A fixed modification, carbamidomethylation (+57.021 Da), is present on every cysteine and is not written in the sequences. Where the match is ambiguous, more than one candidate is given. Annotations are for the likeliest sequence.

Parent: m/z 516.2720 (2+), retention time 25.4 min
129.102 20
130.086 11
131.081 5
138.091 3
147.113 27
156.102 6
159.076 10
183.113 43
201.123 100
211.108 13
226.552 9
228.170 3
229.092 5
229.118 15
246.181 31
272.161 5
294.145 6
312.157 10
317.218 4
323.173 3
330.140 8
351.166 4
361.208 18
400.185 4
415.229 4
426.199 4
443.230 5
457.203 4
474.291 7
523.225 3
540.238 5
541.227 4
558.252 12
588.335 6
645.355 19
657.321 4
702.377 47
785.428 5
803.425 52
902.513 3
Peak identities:
* 147.113 = y1
* 246.181 = y2
* 361.208 = y3
* 474.291 = y4
* 588.335 = y5
* 645.355 = y6
* 702.377 = y7
* 803.425 = y8
* 229.118 = b2
* 558.252 = b6
* 129.102 = y1-H2O
* 130.086 = y1-NH3
* 228.170 = y2-H2O
* 211.108 = b2-H2O
* 312.157 = b3-H2O
* 426.199 = b5-H2O
* 540.238 = b6-H2O
* 541.227 = b6-NH3
* 201.123 = a2
* 131.081 = internal-TG-CO
* 159.076 = internal-TG
* 229.092 = internal-GGN
* 330.140 = internal-TGGN
* 400.185 = internal-GNID
Peptide: EVTGGNIDVK - 99%
Chemical formula: C43H74N12O17 | Mass error: -0.0 ppm | Explained intensity: 80% | Cleavages seen: 8 of 9 | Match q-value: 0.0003 | Taxon: Fervidobacterium pennivorans | Order not fixed by the main ion series: E1-V2

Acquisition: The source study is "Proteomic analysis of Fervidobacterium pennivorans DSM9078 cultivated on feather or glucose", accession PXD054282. Sample source (organism): Fervidobacterium pennivorans DSM 9078. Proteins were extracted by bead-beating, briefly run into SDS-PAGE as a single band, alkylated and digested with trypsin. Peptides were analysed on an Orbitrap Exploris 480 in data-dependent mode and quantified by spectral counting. The sample: strain: DSM 9078; genome: CP003260. Digested with trypsin. Instrument used: Orbitrap Exploris 480.